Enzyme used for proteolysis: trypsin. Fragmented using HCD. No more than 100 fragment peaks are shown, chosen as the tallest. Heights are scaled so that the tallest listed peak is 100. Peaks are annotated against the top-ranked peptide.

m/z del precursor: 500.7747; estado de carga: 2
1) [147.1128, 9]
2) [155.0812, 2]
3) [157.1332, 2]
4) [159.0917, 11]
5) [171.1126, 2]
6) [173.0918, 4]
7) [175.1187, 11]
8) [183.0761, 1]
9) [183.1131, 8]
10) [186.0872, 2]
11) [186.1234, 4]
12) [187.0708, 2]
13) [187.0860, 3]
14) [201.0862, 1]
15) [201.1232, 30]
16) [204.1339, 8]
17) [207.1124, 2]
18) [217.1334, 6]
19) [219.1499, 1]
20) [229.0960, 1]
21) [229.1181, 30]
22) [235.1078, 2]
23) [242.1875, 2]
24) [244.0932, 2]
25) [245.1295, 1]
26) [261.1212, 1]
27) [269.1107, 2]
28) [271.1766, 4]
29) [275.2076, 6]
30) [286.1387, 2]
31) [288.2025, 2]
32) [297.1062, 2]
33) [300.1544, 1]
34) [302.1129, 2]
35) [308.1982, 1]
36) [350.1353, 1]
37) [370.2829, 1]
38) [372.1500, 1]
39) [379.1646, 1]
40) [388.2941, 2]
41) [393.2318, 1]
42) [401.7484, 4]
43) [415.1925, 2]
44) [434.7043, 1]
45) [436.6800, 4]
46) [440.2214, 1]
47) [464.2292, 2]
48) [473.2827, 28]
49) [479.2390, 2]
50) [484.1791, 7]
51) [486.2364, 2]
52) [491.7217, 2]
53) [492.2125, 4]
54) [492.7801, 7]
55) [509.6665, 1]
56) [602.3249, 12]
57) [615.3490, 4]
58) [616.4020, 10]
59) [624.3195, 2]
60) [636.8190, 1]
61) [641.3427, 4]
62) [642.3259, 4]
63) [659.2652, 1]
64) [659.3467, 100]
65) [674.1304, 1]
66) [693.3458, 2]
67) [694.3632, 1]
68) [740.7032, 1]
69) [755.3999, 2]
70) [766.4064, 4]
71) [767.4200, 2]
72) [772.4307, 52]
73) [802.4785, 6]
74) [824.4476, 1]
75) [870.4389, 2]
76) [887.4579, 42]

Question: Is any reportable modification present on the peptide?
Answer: No, nothing to report.

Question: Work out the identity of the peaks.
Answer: y1+ +R at 175.1187, y2+ +I at 288.2025, y4+ +GQ at 473.2827, y5+ +E at 602.3249, y6+ +G at 659.3467, y7+ +I at 772.4307, y8+ +D at 887.4579, b2+ +ID at 229.1181, y2-NH3+ at 271.1766, y6-H2O+ at 641.3427, y6-NH3+ at 642.3259, y7-NH3+ at 755.3999, y8-NH3+ at 870.4389, a2+ at 201.1232, internal IG at 171.1126, internal GQ at 186.0872, internal GE at 187.0708, internal GEG at 244.0932, internal DIG at 286.1387, internal IGE at 300.1544, internal GEGQ at 372.1500

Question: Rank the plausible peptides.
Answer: IDIGEGQIR
Certainty: firm